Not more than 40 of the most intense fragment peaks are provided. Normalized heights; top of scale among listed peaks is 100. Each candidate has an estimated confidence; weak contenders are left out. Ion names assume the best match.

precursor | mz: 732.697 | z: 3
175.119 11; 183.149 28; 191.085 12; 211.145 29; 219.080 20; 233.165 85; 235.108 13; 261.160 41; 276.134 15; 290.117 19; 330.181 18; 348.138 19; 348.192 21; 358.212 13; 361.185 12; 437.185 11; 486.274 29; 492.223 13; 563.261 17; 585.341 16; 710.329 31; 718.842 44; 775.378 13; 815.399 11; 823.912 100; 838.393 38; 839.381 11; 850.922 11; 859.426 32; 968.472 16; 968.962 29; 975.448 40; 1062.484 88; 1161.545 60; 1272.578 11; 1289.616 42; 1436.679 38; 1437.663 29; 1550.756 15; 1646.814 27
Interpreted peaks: y1 +R (175.119); y3 +GE (361.185); y4 +M (492.223); y5 +A (563.261); y6 +F (710.329); y7 +Q (838.393); y8 +H (975.448); y9 +S (1062.484); y10 +V (1161.545); y11 +Q (1289.616); y12 +F (1436.679); y12^2+ (718.842); y13^2+ +L (775.378); y14 +P (1646.814); y14^2+ (823.912); y15^2+ +A (859.426); y17^2+ +SM (968.472); b2 +IF (261.160); b3 +S (348.192); y11-17 (1272.578); y14-17^2+ (815.399); y15-17^2+ (850.922); b3-18 (330.181); a2 (233.165); internal-PL-28 (183.149); internal-SM-28 (191.085); internal-PL (211.145); internal-SM (219.080); internal-FS (235.108); internal-FQ (276.134); internal-SMA (290.117); internal-PLF (358.212); internal-FSMA (437.185); internal-PLFQ (486.274); internal-PLFQV (585.341)
Proposed sequence: IFSMAPLFQVSHQFAMGER
Match probability: 0.99
Other possibilities: none found
Molecular formula: C100H150N26O26S2
Monoisotopic mass: 2195.0656 Da
Explained intensity: 91%
Backbone bonds with an ion: 16 of 18
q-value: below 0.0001
Taxon: Gibberella zeae
Measured neutral mass: 2195.069 Da
Order not fixed by the main ion series: I1-F2, G17-E18

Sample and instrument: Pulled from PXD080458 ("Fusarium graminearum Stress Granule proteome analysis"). Organism of origin: Fusarium graminearum. Conditions of this sample: extract: stress granule-enriched fraction. Proteolysis was carried out with trypsin. The peptides were measured on Q Exactive.